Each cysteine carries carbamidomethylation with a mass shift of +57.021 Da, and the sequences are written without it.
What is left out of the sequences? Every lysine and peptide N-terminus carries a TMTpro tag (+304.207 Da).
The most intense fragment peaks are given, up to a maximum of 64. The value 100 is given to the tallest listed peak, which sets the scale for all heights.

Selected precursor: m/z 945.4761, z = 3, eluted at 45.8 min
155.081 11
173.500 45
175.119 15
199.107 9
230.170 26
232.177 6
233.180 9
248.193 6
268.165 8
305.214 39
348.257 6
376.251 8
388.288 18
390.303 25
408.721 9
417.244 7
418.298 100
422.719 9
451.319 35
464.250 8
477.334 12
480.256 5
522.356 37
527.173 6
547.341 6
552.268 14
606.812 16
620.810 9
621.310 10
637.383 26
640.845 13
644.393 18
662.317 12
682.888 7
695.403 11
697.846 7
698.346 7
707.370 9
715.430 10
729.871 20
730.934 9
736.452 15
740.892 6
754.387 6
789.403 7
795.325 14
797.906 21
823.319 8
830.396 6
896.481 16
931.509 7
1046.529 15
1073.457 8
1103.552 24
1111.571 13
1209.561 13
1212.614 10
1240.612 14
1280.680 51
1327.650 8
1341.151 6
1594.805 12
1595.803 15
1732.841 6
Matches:
1. LPEASEDGHPGISESQCVDAK: confident, 99%
Chemical formula: C107[13C]14H194N28[15N]4O43S
Theoretical neutral mass: 2833.4049 Da
Mass error: +0.5 ppm
Cleavages seen: 16 of 20
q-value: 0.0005
Taxon: Rattus norvegicus
Annotation:
ion	m/z
y1	451.32
y2	522.36
y3	637.38
y4	736.45
y5	896.48
y7	1111.57
y9	1327.65
b1	418.30
b3	644.39
b4	715.43
b6	931.51
b7	1046.53
b8	1103.55
b9	1240.61
b9²⁺	620.81
b11²⁺	697.85
b12²⁺	754.39
b13	1594.81
b13²⁺	797.91
a1	390.30
a9	1212.61
internal-PG	155.08
internal-PGI	268.17
tag ion	305.21
b9²⁺+i	621.31
b11²⁺+i	698.35
b13+i	1595.80

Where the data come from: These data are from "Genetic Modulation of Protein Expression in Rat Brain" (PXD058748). Sampled organism(s): Rattus norvegicus. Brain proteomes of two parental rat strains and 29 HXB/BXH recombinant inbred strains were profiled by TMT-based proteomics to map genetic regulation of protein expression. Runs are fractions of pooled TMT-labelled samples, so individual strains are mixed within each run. Protein digestion was performed with trypsin. Note that the data were acquired on Orbitrap Fusion with HCD fragmentation.